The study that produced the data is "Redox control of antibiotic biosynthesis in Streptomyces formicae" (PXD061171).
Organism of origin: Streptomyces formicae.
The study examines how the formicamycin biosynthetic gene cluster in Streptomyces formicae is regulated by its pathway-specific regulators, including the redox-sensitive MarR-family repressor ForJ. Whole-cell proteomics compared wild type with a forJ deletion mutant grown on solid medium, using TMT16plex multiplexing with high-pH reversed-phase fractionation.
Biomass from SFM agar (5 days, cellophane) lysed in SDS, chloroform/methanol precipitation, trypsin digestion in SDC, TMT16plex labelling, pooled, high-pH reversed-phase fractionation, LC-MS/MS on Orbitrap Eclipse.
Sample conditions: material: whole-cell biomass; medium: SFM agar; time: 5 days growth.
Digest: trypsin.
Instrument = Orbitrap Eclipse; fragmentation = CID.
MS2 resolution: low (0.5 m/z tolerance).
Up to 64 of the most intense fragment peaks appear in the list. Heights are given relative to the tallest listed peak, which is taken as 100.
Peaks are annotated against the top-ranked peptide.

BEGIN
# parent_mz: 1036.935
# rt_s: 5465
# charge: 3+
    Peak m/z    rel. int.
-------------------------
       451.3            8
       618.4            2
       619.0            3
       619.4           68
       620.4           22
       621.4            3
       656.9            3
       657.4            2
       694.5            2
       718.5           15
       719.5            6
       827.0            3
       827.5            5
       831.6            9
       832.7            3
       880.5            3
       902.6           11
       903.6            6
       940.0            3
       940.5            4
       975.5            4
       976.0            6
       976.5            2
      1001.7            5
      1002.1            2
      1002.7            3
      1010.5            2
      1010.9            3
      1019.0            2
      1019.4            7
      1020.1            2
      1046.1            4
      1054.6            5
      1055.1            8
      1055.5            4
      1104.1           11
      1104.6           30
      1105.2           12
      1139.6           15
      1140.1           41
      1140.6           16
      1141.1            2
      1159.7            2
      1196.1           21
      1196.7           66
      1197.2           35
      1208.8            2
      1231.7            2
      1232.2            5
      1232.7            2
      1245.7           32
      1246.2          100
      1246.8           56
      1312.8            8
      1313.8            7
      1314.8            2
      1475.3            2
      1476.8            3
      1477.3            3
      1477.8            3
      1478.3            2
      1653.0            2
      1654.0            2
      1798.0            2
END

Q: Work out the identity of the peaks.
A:
* 451.3 = y1 +K[TMTpro]
* 619.4 = y3 +PA
* 718.5 = y4 +V
* 831.6 = y5 +L
* 902.6 = y6 +A
* 1001.7 = y7 +V
* 1159.7 = y9 +SA
* 694.5 = b3 +[TMTpro]-EFL
* 880.5 = b4 +W
* 1312.8 = b5 +K[TMTpro]
* 656.9 = b5²⁺
* 1653.0 = b8 +PEN
* 827.0 = b8²⁺
* 940.0 = b10²⁺ +PE
* 975.5 = b11²⁺ +A
* 1055.1 = b13²⁺ +SA
* 1104.1 = b14²⁺ +V
* 1140.1 = b15²⁺ +A
* 1196.1 = b16²⁺ +L
* 1246.2 = b17²⁺ +V
* 620.4 = y3 M+1
* 719.5 = y4 M+1
* 832.7 = y5 M+1
* 903.6 = y6 M+1
* 1313.8 = b5 M+1
* 1654.0 = b8 M+1

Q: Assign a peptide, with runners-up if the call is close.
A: [TMTpro]-EFLWK[TMTpro]PENPEASAVALVPAK[TMTpro] (confidence 99%)